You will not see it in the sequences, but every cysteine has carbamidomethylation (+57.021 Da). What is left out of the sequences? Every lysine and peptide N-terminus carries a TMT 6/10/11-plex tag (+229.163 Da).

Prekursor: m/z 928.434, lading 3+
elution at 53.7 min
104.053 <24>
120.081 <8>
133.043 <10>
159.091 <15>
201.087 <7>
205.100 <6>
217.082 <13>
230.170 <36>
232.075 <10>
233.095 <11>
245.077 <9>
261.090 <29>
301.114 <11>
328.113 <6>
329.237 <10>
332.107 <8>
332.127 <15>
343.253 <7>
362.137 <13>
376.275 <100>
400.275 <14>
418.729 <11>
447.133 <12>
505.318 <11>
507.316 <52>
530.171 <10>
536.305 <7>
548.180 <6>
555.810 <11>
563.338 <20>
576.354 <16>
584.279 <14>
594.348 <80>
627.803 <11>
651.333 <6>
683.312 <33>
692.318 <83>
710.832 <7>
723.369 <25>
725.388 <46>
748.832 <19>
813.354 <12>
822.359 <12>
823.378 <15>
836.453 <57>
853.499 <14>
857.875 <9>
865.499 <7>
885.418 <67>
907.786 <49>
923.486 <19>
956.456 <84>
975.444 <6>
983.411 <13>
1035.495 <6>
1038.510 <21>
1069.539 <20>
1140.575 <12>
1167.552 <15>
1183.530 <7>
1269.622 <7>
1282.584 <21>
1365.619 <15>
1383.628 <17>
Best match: VAYCISDEDTMEAIACMSMK (99%)
Modifications: only the fixed ones; Calculated mass: 2782.2762 Da; Cleavages seen: 19 of 19; Organism: Oceanidesulfovibrio marinus; Residues whose order the peaks leave open: none
Interpreted peaks: {"104.053": "M immonium", "133.043": "C(cam) immonium", "201.087": "EA internal", "205.100": "TM-CO internal", "217.082": "DT internal", "230.170": "cleaved tag", "232.075": "AC internal", "233.095": "TM internal", "245.077": "DE internal", "261.090": "ME internal", "329.237": "b1", "332.107": "SDE internal", "332.127": "MEA internal", "362.137": "TME internal", "376.275": "y1", "400.275": "b2", "447.133": "SDED internal", "507.316": "y2", "563.338": "b3", "594.348": "y3", "692.318": "y10-NH3 2+", "723.369": "b4", "725.388": "y4", "836.453": "b5", "885.418": "y5", "923.486": "b6", "956.456": "y6", "1038.510": "b7", "1069.539": "y7", "1140.575": "y8", "1167.552": "b8", "1269.622": "y9", "1282.584": "b9", "1365.619": "b10-H2O", "1383.628": "b10"}

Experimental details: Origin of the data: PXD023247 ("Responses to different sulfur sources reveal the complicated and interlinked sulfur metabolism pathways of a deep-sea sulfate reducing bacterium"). The biological source of the sample is Oceanidesulfovibrio marinus. Sample details: run type: fraction series; strain: CS1; material: cells. The protease used was trypsin. Mass spectrometer: Q Exactive Plus. Fragmentation method: HCD.